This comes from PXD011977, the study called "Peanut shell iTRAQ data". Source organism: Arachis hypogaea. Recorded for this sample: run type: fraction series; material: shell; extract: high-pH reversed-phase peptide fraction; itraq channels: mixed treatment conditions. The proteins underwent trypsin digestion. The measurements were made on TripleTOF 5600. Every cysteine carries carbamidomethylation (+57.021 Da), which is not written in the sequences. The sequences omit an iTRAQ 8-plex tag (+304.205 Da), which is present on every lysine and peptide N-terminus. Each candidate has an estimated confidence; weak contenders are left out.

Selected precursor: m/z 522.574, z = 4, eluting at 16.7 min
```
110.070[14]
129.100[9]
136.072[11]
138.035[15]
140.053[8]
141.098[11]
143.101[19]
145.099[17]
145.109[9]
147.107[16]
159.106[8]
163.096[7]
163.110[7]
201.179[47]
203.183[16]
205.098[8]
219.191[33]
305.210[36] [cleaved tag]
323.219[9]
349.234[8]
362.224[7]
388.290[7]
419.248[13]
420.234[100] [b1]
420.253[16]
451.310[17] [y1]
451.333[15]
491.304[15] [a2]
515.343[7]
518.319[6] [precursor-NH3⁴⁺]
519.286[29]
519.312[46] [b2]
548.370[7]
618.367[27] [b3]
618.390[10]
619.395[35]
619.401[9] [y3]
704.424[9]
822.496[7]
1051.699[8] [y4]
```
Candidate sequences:
1) DVVFGVDKPAK | 0.90
PTMs: only the fixed ones
Elemental formula: C75[13C]21H159N22[15N]3O25
Intensity explained: 38%
Neutral mass: 2086.267 Da